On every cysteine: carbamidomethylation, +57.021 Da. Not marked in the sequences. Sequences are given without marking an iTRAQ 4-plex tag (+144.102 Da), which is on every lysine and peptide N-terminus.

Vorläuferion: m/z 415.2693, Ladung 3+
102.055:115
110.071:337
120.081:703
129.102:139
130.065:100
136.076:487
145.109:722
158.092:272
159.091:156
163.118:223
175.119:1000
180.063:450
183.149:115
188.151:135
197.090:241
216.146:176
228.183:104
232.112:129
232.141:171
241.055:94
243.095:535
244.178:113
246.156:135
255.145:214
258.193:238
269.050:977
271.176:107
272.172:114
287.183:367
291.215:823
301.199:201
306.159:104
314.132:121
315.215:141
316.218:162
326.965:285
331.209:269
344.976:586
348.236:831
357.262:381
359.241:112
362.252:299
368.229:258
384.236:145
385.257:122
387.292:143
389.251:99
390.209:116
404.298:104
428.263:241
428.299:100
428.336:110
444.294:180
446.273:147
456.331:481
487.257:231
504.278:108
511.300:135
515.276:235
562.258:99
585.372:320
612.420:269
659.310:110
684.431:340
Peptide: LVVVGAGGVGK
Conf.: very strong, 99%
Alternatives: none
Modified residues: only the fixed ones | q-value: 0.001 | Measured neutral mass: 1242.786 Da | Order not fixed by the main ion series: V4-G5, A6-V9
Explained peaks:
  145.109 tag ion
  258.193 b(1)
  291.215 y(1)
  331.209 y(2)-NH3
  348.236 y(2)
  357.262 b(2)
  428.336 a(3)
  456.331 b(3)
  612.420 b(5)

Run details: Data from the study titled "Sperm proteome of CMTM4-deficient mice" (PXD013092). The sample analysed here came from Mus musculus. The sample: material: sperm; itraq mix: Cmtm4 knockout and wild type. Proteolytic enzyme: trypsin. Mass spectrometer used: Q Exactive.